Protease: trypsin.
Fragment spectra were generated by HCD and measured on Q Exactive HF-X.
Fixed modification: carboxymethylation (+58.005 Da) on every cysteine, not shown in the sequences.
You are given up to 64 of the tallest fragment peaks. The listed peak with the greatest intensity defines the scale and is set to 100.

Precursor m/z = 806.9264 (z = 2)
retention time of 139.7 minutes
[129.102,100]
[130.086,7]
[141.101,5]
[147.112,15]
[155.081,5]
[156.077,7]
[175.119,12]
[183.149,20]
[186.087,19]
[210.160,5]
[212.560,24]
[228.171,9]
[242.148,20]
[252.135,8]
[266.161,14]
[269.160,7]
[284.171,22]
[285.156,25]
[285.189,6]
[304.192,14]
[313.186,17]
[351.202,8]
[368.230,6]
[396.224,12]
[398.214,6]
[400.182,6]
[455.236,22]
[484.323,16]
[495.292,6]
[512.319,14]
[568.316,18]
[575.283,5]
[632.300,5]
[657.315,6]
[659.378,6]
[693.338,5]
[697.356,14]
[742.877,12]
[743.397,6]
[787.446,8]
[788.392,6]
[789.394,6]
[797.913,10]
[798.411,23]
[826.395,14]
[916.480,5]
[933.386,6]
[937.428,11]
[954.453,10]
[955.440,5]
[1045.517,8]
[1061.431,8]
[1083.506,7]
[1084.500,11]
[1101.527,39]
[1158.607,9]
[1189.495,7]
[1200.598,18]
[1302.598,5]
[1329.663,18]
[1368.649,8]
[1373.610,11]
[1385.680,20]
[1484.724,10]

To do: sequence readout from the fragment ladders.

The precursor sits at m/z 806.9264 with charge 2+, so the neutral mass is 1611.838 Da.

y fragments, read from the C-terminus, starting with one water and one proton (19.018):
y1 147.112: +128.094 = K
y2 284.171: +137.059 = H
y3 398.214: +114.043 = N
y4 455.236: +57.022 = G
y5 568.316: +113.080 = L/I
y6 697.356: +129.040 = E
y7 826.395: +129.039 = E
y8 954.453: +128.058 = Q
y9 1101.527: +147.074 = F
y10 1200.598: +99.071 = V
y12 1385.680: +185.082 = possibly A + N, or G + Q
Delta mass, final y ion to intact peptide (MH+): 227.17 = possibly K + V

In the b series, reading runs from the N-terminus and begins at a proton (1.007):
b2 228.171: +227.164 = possibly K + V
b3 285.189: +57.018 = G
b5 512.319: +227.130 = possibly A + R, or L/I + N, or Q + V
b6 659.378: +147.059 = F
b7 787.446: +128.068 = Q
b8 916.480: +129.034 = E
b9 1045.517: +129.037 = E
b10 1158.607: +113.090 = L/I
b12 1329.663: +171.056 = possibly G + N
From the last b ion to the whole peptide (MH+, less water): 265.17 = possibly H + K

Joining the ladders at b 285.189 and y 1200.598: 128.07 = Q

The steps fix [227.164 Da]GQVFQEELGNHK, where a mass stands for residues that they leave open. Each L may be isoleucine.

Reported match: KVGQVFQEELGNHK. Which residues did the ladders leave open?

227.164 Da is KV, whose residues add up to 227.163.
The peptide's calculated mass is 1611.837 Da.

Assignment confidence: firm
Fragment annotation:
129.102,y(1)-H2O+
130.086,y(1)-NH3+
147.112,y(1)+
186.087,int(GQ)
210.160,b(2)-H2O+
228.171,b(2)+
266.161,y(2)-H2O+
284.171,y(2)+
285.156,int(VGQ)
285.189,b(3)+
396.224,b(4)-NH3+
398.214,y(3)+
455.236,y(4)+
484.323,a(5)+
495.292,b(5)-NH3+
512.319,b(5)+
568.316,y(5)+
659.378,b(6)+
693.338,y(12)++
697.356,y(6)+
742.877,y(13)++
787.446,b(7)+
797.913,p-H2O++
798.411,p-NH3++
826.395,y(7)+
916.480,b(8)+
937.428,y(8)-NH3+
954.453,y(8)+
1045.517,b(9)+
1083.506,y(9)-H2O+
1084.500,y(9)-NH3+
1101.527,y(9)+
1158.607,b(10)+
1200.598,y(10)+
1329.663,b(12)+
1368.649,y(12)-NH3+
1385.680,y(12)+
1484.724,y(13)+